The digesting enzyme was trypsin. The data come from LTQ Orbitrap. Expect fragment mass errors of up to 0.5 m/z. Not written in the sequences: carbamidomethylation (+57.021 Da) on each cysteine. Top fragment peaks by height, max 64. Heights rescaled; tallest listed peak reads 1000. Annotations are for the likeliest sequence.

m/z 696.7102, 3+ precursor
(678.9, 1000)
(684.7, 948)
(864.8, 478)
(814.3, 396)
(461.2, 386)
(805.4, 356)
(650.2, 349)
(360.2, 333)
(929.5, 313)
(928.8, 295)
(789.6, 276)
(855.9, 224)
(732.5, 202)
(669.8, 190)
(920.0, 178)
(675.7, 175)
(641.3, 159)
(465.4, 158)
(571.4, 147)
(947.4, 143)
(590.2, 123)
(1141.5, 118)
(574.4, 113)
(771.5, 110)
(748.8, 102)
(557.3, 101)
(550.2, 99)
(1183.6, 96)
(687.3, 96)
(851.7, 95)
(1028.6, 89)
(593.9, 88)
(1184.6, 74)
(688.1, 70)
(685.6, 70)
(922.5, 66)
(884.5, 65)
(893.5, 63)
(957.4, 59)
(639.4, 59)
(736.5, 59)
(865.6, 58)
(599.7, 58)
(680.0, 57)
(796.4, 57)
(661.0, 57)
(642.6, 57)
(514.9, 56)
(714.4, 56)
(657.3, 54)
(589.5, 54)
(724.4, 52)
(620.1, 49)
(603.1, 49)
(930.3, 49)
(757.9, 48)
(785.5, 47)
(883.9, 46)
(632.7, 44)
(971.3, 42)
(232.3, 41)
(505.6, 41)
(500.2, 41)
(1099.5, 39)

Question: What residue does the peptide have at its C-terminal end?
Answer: Residue: arginine (R).

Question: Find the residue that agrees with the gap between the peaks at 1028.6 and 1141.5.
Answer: Between the peaks lies a gap of 112.9, matching leucine or isoleucine (L/I), for which the residue mass is 113.1.

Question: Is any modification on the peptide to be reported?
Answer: Nope.

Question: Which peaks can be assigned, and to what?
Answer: 232.3 y2; 360.2 y4; 461.2 y5; 500.2 b6; 514.9 b12 2+; 557.3 y6-NH3; 571.4 b13 2+; 574.4 y6; 593.9 y14-H2O 2+; 603.1 y14 2+; 641.3 b15-H2O 2+; 650.2 b15 2+; 657.3 y7-H2O; 669.8 b16-H2O 2+; 678.9 b16 2+; 714.4 y8-H2O; 732.5 y8; 757.9 b18 2+; 771.5 y9-H2O; 785.5 b9; 789.6 y9; 805.4 b19-H2O 2+; 814.3 b19 2+; 855.9 b20-H2O 2+; 864.8 b20 2+; 884.5 b10; 893.5 b21 2+; 920.0 b22-H2O 2+; 929.5 b22 2+; 947.4 y11; 1028.6 b12; 1141.5 b13

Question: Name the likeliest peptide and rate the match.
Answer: GTGGKVDGLVSGIGTGGTITGAGR (very high)

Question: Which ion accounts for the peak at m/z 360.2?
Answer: Ion: y4. m/z: 360.2. Corresponds to the last 4 residues (GAGR), charge 1+.

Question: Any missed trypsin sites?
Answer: 1, C-terminal to K5.